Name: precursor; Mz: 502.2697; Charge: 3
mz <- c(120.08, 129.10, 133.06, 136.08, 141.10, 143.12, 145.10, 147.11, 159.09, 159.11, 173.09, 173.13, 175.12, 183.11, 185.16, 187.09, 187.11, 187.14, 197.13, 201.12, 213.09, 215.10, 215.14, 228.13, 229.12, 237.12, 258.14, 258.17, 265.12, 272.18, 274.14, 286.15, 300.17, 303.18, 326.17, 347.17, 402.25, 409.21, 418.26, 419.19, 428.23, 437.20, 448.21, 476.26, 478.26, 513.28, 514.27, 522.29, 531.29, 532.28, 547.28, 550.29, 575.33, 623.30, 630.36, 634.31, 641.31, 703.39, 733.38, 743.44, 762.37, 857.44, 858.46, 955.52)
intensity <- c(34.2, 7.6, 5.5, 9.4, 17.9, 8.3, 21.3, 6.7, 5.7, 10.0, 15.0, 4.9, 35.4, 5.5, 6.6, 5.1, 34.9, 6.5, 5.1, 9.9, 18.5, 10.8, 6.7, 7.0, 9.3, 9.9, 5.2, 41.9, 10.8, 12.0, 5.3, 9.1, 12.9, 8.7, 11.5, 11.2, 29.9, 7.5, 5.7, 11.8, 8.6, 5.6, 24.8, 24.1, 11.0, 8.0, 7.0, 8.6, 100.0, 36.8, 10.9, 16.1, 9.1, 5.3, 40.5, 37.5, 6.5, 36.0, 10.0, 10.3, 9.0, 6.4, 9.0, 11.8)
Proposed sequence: TATYLPDLVEVQR
P(correct): 99%
Chemical formula: C67H109N17O22; Error: -4.0 ppm; Matched intensity: 49%; Backbone bonds with an ion: 11 of 12; Observed mass: 1503.787 Da
Assignments: 136.08 (immonium Y); 145.10 (a2); 173.09 (b2); 175.12 (y1); 201.12 (DL-CO internal); 213.09 (PD internal); 228.13 (VQ internal); 229.12 (DL internal); 237.12 (TY-CO internal); 265.12 (TY internal); 274.14 (b3); 286.15 (y2-NH3); 303.18 (y2); 326.17 (LPD internal); 402.25 (y3); 409.21 (a4); 419.19 (b4-H2O); 437.20 (b4); 478.26 (y8^2); 513.28 (y4-H2O); 522.29 (a5); 531.29 (y4); 550.29 (b5); 630.36 (y5); 743.44 (y6); 762.37 (b7); 857.44 (b8-H2O); 858.46 (y7); 955.52 (y8)

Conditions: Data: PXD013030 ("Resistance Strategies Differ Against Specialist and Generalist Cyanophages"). Sample conditions: organism: Synechococcus; treatment: uninfected. Proteins were proteolysed with trypsin. How were the spectra acquired? On Q Exactive, using HCD.